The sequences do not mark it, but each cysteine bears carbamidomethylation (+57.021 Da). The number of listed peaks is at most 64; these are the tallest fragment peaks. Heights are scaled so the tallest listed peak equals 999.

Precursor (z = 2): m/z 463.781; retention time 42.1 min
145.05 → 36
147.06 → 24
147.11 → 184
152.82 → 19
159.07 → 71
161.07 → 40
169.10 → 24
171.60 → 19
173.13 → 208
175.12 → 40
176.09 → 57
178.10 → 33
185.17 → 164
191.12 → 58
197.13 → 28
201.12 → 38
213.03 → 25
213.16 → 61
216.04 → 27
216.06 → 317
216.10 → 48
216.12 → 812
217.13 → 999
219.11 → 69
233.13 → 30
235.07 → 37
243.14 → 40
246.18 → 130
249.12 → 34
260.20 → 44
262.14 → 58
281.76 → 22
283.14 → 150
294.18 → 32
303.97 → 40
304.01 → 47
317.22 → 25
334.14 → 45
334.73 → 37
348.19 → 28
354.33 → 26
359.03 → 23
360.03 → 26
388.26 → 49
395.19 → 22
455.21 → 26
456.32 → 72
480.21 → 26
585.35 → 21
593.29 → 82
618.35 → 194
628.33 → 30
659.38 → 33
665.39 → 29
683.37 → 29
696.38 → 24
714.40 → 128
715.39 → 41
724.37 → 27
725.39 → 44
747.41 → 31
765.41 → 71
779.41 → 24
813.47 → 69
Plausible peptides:
1) IVEEPVLK | 90%
Matched intensity: 14%; Bond coverage: 5 of 7; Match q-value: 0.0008; Source protein: Phosphatidylinositol 4-kinase alpha (PI4KA, O02811); Protein positions: 339-346; Taxon: Bos taurus; Measured neutral mass: 925.547 Da
Assigned peaks: 147.11 [y1], 185.17 [a2], 213.16 [b2], 260.20 [y2], 456.32 [y4], 714.40 [y6], 813.47 [y7]

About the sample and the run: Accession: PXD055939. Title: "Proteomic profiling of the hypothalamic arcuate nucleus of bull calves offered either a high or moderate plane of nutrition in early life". The sample was prepared from Bos taurus. Sample details: material: hypothalamic arcuate nucleus. The proteins were cleaved with trypsin. The mass spectrometer used was Q Exactive HF, with HCD as the fragmentation method.